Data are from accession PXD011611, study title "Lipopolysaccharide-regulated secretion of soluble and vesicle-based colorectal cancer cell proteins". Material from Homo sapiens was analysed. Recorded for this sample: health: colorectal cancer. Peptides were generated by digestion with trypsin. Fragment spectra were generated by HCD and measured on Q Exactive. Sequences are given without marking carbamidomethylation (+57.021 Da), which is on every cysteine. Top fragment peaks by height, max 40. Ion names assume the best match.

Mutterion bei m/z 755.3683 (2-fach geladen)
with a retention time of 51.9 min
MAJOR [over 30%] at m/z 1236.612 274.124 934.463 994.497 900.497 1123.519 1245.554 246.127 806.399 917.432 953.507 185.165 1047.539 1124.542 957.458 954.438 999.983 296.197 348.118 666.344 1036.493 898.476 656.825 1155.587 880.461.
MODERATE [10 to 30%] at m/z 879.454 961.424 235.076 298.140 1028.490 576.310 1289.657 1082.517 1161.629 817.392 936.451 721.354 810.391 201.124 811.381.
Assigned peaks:
  1236.612 y11
  274.124 b2
  994.497 y9
  1123.519 y10
  246.127 a2
  957.458 b8
  666.344 y6
  879.454 y8
ID: ICLEDNVLM(diox)SGVK
Chance of being right: 0.85
Also possible: n/a
Modifications: dioxidation on M9
Molecular formula: C62H108N16O23S2
Calculated monoisotopic mass: 1508.7215 Da
Precursor mass error: +0.4 ppm
Intensity explained: 28%
Backbone bonds with an ion: 6 of 12
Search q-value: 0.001
Neutral mass: 1508.722 Da
Stretches of unproven order: I1-C2, N6-V7, M9-K13